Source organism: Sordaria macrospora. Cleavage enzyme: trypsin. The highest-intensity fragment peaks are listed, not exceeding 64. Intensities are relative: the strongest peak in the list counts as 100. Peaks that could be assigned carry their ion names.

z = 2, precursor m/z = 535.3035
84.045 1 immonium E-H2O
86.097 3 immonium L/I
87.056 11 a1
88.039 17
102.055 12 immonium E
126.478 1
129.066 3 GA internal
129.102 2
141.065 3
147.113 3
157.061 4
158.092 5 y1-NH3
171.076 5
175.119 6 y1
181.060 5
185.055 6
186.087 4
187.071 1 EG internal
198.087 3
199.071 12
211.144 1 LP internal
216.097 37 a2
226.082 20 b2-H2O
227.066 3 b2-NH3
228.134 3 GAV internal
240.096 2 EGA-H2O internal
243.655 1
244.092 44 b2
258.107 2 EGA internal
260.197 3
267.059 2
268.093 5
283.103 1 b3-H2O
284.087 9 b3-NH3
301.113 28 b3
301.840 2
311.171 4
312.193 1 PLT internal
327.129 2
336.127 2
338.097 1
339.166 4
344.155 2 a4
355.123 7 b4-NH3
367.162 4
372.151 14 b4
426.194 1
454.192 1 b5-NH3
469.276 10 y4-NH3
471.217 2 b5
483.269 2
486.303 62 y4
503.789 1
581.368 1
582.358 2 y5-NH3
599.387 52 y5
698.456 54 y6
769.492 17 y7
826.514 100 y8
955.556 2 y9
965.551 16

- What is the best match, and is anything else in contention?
  1. NEGAVLPLTR [99%]

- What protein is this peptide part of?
  beta-glucosidase (SMACR_08511, A0A8S8ZT55), residues 488 to 497.

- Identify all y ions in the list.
  y1, y4, y5, y6, y7, y8 and y9.

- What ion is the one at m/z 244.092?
  m/z 244.092 is labelled b2, which refers to the first 2 residues (NE), charge 1+.